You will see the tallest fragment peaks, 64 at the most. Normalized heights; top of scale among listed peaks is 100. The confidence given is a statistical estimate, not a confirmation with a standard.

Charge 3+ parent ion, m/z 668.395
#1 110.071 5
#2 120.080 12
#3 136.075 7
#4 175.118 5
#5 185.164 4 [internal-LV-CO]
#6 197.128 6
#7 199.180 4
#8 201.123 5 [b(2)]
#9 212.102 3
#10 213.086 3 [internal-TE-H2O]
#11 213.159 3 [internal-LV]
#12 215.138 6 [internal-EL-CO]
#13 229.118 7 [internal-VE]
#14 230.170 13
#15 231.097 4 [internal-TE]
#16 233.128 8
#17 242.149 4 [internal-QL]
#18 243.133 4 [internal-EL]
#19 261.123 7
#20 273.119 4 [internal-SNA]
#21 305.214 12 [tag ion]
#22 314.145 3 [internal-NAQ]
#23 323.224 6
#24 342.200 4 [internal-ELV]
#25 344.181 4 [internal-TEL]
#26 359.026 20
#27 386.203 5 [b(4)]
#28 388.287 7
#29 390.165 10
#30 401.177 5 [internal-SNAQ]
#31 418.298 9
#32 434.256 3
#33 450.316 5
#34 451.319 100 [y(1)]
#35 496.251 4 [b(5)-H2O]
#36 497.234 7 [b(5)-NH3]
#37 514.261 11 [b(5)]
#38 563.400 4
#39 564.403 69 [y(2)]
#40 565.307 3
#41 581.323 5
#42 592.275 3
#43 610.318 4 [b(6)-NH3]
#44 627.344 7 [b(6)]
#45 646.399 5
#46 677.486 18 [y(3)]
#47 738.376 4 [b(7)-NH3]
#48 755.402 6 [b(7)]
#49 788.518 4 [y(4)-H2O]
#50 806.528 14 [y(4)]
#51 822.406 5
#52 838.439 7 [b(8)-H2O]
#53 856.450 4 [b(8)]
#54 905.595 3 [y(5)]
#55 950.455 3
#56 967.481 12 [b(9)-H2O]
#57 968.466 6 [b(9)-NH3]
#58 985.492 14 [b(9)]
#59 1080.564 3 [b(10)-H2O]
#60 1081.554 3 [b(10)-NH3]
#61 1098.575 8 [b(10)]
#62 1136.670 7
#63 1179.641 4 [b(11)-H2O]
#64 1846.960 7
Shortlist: {"ISNAQLQTELVEILK[TMTpro]": "99%"}
Share of listed intensity explained: 69%
Cleavages seen: 12 of 14
Protein: Cullin-5 (Cul5, Q9D5V5)
Residues: 729-743
Organism: Mus musculus
Stretches of unproven order: I1-S2, N3-A4

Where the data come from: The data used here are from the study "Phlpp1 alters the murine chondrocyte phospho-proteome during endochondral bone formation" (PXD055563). Sample species: Mus musculus. Sample conditions: material: chondrocytes; extract: total protein (unenriched); fraction: 11. Digestion of the proteins employed trypsin. MS used: Orbitrap Fusion Lumos.